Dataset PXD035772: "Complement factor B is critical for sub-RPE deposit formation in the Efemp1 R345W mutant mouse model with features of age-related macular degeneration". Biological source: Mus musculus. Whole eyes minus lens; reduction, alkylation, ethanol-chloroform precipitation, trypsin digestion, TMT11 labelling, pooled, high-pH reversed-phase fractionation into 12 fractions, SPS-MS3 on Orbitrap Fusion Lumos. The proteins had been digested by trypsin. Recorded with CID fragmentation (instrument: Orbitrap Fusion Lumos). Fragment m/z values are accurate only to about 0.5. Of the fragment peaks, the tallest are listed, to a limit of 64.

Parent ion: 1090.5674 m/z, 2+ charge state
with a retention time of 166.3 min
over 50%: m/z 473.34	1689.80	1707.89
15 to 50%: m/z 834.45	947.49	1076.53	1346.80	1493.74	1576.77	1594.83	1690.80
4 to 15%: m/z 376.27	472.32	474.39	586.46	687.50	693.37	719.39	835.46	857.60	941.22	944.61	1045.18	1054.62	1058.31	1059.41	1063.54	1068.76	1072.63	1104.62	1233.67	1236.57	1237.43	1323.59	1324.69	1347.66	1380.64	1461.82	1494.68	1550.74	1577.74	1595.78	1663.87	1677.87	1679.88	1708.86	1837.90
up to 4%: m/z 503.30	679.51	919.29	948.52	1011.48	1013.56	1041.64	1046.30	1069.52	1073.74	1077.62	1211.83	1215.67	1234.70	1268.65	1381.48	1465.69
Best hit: (+229.16)-IC(+57.02)SEDIEC(+57.02)SGLTIPK(+229.16)
Probability correct: 0.99
Monoisotopic mass: 2179.1270 Da
Error: -3.1 ppm
Matched intensity: 85%
Backbone bonds with an ion: 13 of 14
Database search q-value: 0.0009
Protein: Plakophilin-1 (Pkp1, P97350)
Stretches of unproven order: S3-E4
Labelled peaks: 473.34 = y2 | 1689.80 = b13-H2O | 1707.89 = b13 | 834.45 = b5 | 1594.83 = b12 | 1346.80 = y10 | 1493.74 = b11 | 1576.77 = b12-H2O | 1690.80 = b13-H2O M+1 | 947.49 = b6 | 1076.53 = b7 | 1708.86 = b13 M+1 | 1236.57 = b8 | 1233.67 = y9 | 1380.64 = b10 | 1323.59 = b9 | 376.27 = y1 | 1347.66 = y10 M+1 | 857.60 = y6 | 474.39 = y2 M+1 | 719.39 = b4 | 1461.82 = y11 | 586.46 = y3 | 1679.88 = a13 | 1837.90 = y14 | 944.61 = y7 | 687.50 = y4 | 1104.62 = y8 | 1595.78 = b12 M+1 | 1494.68 = b11 M+1 | 835.46 = b5 M+1 | 1237.43 = b8 M+1 | 1324.69 = b9 M+1 | 1677.87 = y13 | 1234.70 = y9 M+1 | 1077.62 = b7 M+1 | 1465.69 = a11 | 503.30 = b2 | 948.52 = b6 M+1 | 1215.67 = y9-H2O | 1381.48 = b10 M+1